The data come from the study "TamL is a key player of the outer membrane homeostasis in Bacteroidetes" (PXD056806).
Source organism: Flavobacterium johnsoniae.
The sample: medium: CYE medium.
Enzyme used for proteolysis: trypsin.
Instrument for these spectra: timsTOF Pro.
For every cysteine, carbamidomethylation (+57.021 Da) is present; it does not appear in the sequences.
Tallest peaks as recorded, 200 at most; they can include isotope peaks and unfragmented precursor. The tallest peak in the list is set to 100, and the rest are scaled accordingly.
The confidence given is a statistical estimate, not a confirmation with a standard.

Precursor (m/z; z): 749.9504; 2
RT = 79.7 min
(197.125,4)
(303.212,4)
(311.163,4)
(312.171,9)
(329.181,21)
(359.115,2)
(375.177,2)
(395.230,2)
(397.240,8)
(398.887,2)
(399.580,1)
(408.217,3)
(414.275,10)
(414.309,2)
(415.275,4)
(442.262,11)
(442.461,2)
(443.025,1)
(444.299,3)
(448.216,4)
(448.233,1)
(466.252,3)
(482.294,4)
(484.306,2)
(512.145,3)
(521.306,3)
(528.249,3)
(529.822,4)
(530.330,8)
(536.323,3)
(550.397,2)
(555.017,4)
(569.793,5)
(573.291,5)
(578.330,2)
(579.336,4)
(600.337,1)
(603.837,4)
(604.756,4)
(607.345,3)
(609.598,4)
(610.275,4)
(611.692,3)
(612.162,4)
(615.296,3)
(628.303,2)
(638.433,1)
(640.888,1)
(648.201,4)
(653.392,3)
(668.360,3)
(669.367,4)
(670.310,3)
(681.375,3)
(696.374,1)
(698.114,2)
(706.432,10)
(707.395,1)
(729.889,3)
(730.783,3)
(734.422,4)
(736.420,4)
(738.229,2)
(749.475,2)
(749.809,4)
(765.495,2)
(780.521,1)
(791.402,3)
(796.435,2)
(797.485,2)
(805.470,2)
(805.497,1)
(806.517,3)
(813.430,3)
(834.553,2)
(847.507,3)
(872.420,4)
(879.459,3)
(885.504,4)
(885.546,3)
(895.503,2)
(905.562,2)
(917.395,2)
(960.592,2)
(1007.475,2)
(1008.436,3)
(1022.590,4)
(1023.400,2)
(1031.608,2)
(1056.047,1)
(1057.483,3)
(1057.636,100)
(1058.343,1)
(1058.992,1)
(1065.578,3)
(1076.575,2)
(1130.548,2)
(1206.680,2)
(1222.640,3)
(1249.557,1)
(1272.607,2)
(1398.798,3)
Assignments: b2-H2O (197.125), b3 (329.181), y3 (408.217), b4 (442.262), y4-NH3 (448.216), b5-H2O (521.306), y5 (578.330), y7 (734.422), b7 (765.495), b8-NH3 (805.470), y8 (847.507), y9 (960.592), y10 (1057.636)
Plausible peptides:
#1 LTNIPIIGVIGFNK	high
Molecular formula: C71H119N17O18
Error: -3.8 ppm
Share of listed intensity explained: 38%
Cleavages seen: 7 of 13
Organism: Flavobacterium johnsoniae
Order not shown by the fragments: L1-N3, G8-V9, I10-G11, F12-K14